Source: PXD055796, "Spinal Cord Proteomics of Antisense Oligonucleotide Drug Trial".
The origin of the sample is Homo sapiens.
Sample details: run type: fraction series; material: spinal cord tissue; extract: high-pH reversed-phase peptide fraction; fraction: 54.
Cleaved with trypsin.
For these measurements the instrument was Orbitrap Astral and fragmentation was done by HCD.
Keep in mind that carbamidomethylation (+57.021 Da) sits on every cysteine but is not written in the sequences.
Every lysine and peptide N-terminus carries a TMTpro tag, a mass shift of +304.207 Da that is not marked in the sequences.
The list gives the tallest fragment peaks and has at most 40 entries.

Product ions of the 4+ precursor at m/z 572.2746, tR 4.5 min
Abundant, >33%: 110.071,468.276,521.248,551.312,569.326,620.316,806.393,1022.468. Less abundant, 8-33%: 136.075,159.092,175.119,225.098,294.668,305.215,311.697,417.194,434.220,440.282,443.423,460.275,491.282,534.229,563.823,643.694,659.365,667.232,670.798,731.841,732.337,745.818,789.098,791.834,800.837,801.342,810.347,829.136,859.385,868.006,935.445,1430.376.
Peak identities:
  175.119 y1 +R
  434.220 y3 +CV
  521.248 y4 +S
  620.316 y5 +V
  806.393 y6 +W
  935.445 y7 +E
  1022.468 y8 +S
  745.818 y12^2
  859.385 y14^2 +VQ
  468.276 b1 +Y
  569.326 b2 +T
  417.194 y3-NH3
  800.837 y13-H2O^2
  801.342 y13-NH3^2
  551.312 b2-H2O
  731.841 b10-H2O^2
  732.337 b10-NH3^2
  440.282 a1
  225.098 int SH
  110.071 immonium H
  136.075 immonium Y
  159.092 immonium W
  305.215 intact tag
Peptide candidates:
1) YTVQDESHSEWVSCVR [firm]
Theoretical neutral mass: 2285.0707 Da
Matched intensity: 76%
Cleavages seen: 10 of 15
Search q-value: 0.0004
Protein: Small ribosomal subunit protein RACK1 (RACK1, P63244)
Location: 140-155
Taxon: Homo sapiens
Precursor neutral mass: 2285.069 Da